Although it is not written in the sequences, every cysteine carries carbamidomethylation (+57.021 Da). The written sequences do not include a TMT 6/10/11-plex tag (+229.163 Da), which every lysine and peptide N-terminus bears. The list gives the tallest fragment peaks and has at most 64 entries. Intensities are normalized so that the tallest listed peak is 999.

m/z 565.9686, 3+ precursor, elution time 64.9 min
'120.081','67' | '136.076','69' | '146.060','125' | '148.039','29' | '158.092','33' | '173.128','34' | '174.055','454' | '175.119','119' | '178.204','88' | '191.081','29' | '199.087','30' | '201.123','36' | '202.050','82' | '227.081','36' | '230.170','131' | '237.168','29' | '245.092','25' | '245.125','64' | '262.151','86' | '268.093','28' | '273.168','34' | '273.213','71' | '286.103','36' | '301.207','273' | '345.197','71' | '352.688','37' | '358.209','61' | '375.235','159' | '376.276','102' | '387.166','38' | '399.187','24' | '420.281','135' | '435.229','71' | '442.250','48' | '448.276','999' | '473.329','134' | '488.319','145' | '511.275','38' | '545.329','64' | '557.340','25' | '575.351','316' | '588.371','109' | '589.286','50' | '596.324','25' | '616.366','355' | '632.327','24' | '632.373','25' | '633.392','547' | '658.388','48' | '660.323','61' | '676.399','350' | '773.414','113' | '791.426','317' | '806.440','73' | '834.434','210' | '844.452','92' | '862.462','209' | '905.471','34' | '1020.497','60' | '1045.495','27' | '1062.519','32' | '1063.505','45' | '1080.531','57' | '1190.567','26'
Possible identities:
* AFPAW(+31.99)ADTSILSR (90%)
Modified residues: dioxidation on W5 | Error: +0.5 ppm | Matched intensity: 68% | Bond coverage: 12 of 12 | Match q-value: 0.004 | Protein match: Methylmalonate-semialdehyde/malonate-semialdehyde dehydrogenase [acylating], mitochondrial (Aldh6a1, Q9EQ20) | Organism: Mus musculus | Order taken from the database: none
Fragment assignments: 175.119 -> y1, 262.151 -> y2, 375.235 -> y3, 488.319 -> y4, 575.351 -> y5, 676.399 -> y6, 791.426 -> y7, 862.462 -> y8, 1080.531 -> y9, 301.207 -> b1, 448.276 -> b2, 545.329 -> b3, 616.366 -> b4, 834.434 -> b5, 905.471 -> b6, 1020.497 -> b7, 158.092 -> y1-17, 245.125 -> y2-17, 358.209 -> y3-17, 557.340 -> y5-18, 658.388 -> y6-18, 773.414 -> y7-18, 844.452 -> y8-18, 1062.519 -> y9-18, 1063.505 -> y9-17, 1190.567 -> b9-18, 273.213 -> a1, 420.281 -> a2, 588.371 -> a4, 806.440 -> a5, 173.128 -> SI-28 internal, 201.123 -> SI internal, 387.166 -> PAW(+31.99) internal, 120.081 -> imm. F, 230.170 -> tag ion

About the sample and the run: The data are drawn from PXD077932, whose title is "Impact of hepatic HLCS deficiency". Species sampled: Mus musculus. Sample conditions: run type: fraction series; material: liver; genotype: Hlcs floxed; time: 24 h fasted; tmt mix: eGFP-injected control and iCre-injected Hlcs liver knockout; fraction: 10. The digestion used trypsin. The measurements used Orbitrap Fusion Lumos as the mass spectrometer and HCD for fragmentation.